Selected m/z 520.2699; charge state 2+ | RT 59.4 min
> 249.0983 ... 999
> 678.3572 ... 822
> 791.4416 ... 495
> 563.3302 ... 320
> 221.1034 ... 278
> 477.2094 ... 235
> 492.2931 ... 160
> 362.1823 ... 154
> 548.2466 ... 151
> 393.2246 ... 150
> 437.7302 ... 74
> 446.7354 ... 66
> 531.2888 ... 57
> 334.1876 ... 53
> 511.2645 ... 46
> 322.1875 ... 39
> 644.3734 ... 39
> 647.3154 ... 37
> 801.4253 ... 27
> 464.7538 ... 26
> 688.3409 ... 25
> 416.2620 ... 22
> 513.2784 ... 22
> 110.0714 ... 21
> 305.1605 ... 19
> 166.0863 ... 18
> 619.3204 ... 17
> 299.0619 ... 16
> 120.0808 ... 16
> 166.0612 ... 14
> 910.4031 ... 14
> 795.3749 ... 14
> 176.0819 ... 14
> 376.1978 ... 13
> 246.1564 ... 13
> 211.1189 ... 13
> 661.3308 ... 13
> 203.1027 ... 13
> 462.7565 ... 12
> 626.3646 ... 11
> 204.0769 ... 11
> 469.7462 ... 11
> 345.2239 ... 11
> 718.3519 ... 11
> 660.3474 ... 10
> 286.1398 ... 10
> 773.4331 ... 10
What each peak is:
166.0863 y1 +F
322.1875 y2 +R
393.2246 y3 +A
492.2931 y4 +V
563.3302 y5 +A
678.3572 y6 +D
791.4416 y7 +I
464.7538 y8++ +H
249.0983 b2 +[Gln->pyro-Glu]-QH
362.1823 b3 +I
477.2094 b4 +D
548.2466 b5 +A
647.3154 b6 +V
718.3519 b7 +A
437.7302 b8++ +R
305.1605 y2-NH3
376.1978 y3-NH3
660.3474 y6-H2O
661.3308 y6-NH3
773.4331 y7-H2O
221.1034 a2
334.1876 a3
619.3204 a6
511.2645 p-H2O++
286.1398 int DAV
110.0714 immonium H
120.0808 immonium F
Top candidate: [Gln->pyro-Glu]-QHIDAVARF [very strong, 99%]
Modified residues: cyclisation to pyroglutamate on the N-terminus
Chemical formula: C47H70N14O13
Error: +0.5 ppm
Explained intensity: 91%
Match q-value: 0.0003
Protein's organism: Homo sapiens
Measured neutral mass: 1038.525 Da
Residues the ladder does not order: none

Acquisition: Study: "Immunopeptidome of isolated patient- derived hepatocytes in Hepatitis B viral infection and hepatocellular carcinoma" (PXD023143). The sample is from Homo sapiens. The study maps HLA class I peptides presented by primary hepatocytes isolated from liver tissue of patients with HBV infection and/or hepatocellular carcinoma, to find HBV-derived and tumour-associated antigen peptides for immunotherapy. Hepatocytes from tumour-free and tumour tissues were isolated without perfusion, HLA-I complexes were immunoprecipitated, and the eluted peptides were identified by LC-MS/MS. Recorded for this sample: extract: HLA-I bound peptides (immunoprecipitation). Peptides analyzed as is, no protease digest. How were the spectra acquired? On Orbitrap Fusion Lumos, using HCD.